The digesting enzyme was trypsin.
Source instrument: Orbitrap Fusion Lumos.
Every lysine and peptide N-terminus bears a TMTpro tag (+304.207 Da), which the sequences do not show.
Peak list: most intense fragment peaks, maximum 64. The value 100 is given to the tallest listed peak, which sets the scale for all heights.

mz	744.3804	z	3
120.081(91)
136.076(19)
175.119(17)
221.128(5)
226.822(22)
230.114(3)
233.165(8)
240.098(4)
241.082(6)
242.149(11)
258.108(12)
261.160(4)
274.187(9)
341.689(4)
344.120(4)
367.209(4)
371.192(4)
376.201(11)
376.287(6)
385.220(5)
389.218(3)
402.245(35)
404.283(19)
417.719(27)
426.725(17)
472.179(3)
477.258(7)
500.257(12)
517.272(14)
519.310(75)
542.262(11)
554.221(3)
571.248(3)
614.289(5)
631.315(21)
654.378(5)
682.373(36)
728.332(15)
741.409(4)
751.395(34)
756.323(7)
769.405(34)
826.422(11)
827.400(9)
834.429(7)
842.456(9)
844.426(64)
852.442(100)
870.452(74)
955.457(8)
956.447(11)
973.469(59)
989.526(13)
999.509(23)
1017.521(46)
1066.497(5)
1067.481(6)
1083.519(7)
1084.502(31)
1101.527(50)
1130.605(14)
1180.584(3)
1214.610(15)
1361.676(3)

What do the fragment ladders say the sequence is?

The precursor is at m/z 744.3804, its charge is 3+, and its neutral mass is 2230.119 Da.

y ladder (C-terminus first), start = water + proton (19.018):
y1 175.119: +156.101 = R
y2 274.187: +99.068 = V
y3 402.245: +128.058 = Q
y4 517.272: +115.027 = D
y5 631.315: +114.043 = N
y7 844.426: +213.111 = a mass that would fit G + R, or N + V
y8 973.469: +129.043 = E
y9 1101.527: +128.058 = Q
y10 1214.610: +113.083 = L/I
y11 1361.676: +147.066 = F
How far from the last y ion to MH+? 869.45 = unidentified residues

We read the b series from the N-terminus, starting from a proton (1.007):
b1 404.283: +403.276 = V with the terminal +304.21
b2 519.310: +115.027 = D
b3 682.373: +163.063 = Y
b4 769.405: +87.032 = S
b5 870.452: +101.047 = T
b6 1017.521: +147.069 = F
b7 1130.605: +113.084 = L/I

What the steps support is VDYSTFLQE<gap 213.111>NDQVR; they leave the rest open. Each L may be isoleucine.

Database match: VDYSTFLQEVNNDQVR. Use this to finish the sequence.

Gap 213.111 -> VN (213.111)
Total: 2230.119 Da calculated, 2230.119 Da from the precursor.

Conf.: 0.99
Peak assignments:
| m/z | ion |
|---|---|
| 120.08 | immonium F |
| 136.08 | immonium Y |
| 175.12 | y1 |
| 230.11 | QE-CO internal |
| 233.17 | FL-CO internal |
| 240.10 | QE-H2O internal |
| 242.15 | LQ internal |
| 258.11 | QE internal |
| 261.16 | FL internal |
| 274.19 | y2 |
| 344.12 | NND internal |
| 371.19 | LQE internal |
| 376.29 | a1 |
| 385.22 | y3-NH3 |
| 389.22 | FLQ internal |
| 402.25 | y3 |
| 404.28 | b1 |
| 472.18 | NNDQ internal |
| 517.27 | y4 |
| 519.31 | b2 |
| 542.26 | y9-H2O 2+ |
| 614.29 | y5-NH3 |
| 631.32 | y5 |
| 654.38 | a3 |
| 682.37 | b3 |
| 728.33 | y6-NH3 |
| 741.41 | a4 |
| 751.40 | b4-H2O |
| 769.41 | b4 |
| 826.42 | y7-H2O |
| 827.40 | y7-NH3 |
| 842.46 | a5 |
| 844.43 | y7 |
| 852.44 | b5-H2O |
| 870.45 | b5 |
| 955.46 | y8-H2O |
| 956.45 | y8-NH3 |
| 973.47 | y8 |
| 989.53 | a6 |
| 999.51 | b6-H2O |
| 1017.52 | b6 |
| 1083.52 | y9-H2O |
| 1084.50 | y9-NH3 |
| 1101.53 | y9 |
| 1130.61 | b7 |
| 1214.61 | y10 |
| 1361.68 | y11 |